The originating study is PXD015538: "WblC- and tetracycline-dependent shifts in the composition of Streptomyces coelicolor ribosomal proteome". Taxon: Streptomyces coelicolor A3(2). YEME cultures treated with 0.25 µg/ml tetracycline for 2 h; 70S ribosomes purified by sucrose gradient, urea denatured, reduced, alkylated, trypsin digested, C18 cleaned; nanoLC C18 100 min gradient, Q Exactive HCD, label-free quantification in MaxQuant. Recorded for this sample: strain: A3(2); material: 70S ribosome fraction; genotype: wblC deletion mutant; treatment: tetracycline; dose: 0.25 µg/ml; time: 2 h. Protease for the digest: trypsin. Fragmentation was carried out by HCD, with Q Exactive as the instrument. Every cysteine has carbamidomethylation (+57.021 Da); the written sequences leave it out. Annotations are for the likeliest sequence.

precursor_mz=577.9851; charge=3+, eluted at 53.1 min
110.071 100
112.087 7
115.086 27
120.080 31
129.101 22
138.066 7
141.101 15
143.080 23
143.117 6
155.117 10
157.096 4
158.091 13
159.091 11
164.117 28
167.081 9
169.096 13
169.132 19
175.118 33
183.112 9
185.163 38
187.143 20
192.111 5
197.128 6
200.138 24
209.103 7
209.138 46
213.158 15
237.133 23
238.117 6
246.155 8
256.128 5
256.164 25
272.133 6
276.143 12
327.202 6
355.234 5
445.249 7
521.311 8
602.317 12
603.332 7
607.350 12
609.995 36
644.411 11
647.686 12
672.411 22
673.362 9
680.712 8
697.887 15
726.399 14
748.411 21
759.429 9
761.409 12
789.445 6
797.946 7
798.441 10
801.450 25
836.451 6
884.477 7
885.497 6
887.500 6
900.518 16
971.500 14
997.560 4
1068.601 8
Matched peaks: 110.071 (Imm-H), 209.138 (a2), 175.118 (y1), 237.133 (b2), 748.411 (y14²⁺), 697.887 (y13²⁺), 971.500 (y9), 158.091 (y1-NH3), 644.411 (y6), 798.441 (y15²⁺ 13C), 759.429 (y7), 112.087 (Imm-R-NH3), 797.946 (y15²⁺)
Ranked matches:
* HVTPAVRPDDVLSGLR (strong)
Modifications: none; Precursor mass error: -5.4 ppm; Cleavages seen: 7 of 15; Protein: DUF2344 domain-containing protein (SCO2600, Q9L1H7); Precursor neutral mass: 1730.933 Da